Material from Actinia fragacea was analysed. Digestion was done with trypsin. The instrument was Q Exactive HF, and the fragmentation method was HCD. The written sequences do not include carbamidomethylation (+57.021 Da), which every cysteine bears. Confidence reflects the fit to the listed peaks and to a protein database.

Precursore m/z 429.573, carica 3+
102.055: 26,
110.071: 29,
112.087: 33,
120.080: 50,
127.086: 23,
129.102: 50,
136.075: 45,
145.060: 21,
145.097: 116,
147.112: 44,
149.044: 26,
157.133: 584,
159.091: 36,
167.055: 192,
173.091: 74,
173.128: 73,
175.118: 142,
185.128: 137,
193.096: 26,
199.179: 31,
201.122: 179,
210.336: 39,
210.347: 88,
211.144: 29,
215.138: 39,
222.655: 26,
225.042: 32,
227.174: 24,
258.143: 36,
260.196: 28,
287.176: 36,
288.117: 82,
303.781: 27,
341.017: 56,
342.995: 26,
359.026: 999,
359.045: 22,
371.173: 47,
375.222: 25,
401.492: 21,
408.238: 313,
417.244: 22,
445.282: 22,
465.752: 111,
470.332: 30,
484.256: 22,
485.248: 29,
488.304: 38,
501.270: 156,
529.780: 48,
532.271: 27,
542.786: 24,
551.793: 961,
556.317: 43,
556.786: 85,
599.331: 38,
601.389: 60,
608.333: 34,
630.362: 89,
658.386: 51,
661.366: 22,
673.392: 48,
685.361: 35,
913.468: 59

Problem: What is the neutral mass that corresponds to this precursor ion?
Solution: Result 1285.697 Da; calc: (m/z − 1.00728) × 3.

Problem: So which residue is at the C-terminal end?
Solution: Residue: arginine (R).

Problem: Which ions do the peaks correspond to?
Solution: y_1 = 175.118, y_3^2+ = 222.655, y_4^2+ = 287.176, y_6^2+ = 408.238, y_7^2+ = 465.752, y_8^2+ = 501.270, y_9^2+ = 551.793, y_10^2+ = 608.333, b_2 = 185.128, y_4-17 = 556.317, y_5-17 = 685.361, y_7-17 = 913.468, y_9-18^2+ = 542.786, y_10-18^2+ = 599.331, a_2 = 157.133, internal-TA-28 = 145.097, internal-TA = 173.091, internal-IT = 215.138, internal-TAD = 288.117, immonium E = 102.055, immonium R-17 = 112.087

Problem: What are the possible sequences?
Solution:
* AITADLEELRR (confidence 99%)